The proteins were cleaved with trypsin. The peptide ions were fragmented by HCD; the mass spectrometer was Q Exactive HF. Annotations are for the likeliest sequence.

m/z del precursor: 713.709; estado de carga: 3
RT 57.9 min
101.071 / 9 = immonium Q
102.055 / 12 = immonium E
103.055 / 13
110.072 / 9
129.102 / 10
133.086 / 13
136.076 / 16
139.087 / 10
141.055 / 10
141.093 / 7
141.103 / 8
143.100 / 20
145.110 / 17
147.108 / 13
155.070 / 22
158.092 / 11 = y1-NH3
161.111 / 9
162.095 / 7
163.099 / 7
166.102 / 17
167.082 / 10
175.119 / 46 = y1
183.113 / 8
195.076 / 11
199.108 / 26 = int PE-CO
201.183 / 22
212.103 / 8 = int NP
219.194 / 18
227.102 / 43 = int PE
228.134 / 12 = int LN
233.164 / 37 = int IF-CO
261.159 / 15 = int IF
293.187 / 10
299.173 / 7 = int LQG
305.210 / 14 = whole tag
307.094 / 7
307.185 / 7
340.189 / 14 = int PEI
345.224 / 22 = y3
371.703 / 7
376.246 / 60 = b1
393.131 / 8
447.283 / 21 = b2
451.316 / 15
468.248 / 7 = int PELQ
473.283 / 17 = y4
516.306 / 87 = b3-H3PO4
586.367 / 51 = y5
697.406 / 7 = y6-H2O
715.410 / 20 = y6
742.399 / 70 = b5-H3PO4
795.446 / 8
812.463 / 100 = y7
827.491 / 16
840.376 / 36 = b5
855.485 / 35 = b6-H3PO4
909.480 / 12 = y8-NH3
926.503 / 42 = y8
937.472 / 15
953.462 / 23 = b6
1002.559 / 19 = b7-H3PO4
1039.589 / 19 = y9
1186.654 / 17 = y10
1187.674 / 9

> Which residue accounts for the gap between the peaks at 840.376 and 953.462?
Peak-to-peak difference 113.086; matches leucine or isoleucine (L/I), residue mass 113.084.

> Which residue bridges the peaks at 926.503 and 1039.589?
It works out to 113.086, which fits leucine or isoleucine (L/I) (residue mass 113.084).

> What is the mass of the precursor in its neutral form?
2138.105 Da = 3 × (m/z − 1.00728).

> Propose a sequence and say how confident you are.
(itraq8)-AAS(ph)PEIFLNPELQGIR - 0.99

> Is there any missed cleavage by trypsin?
None were missed.

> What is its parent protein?
CXXC-type zinc finger protein 1 (Cfp1, Q9W352), residues 256 to 271.

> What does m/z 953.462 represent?
m/z 953.462 represents b6, namely the first 6 residues (AASPEI), charge 1+.

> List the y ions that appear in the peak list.
y1, y3, y4, y5, y6, y7, y8, y9 and y10.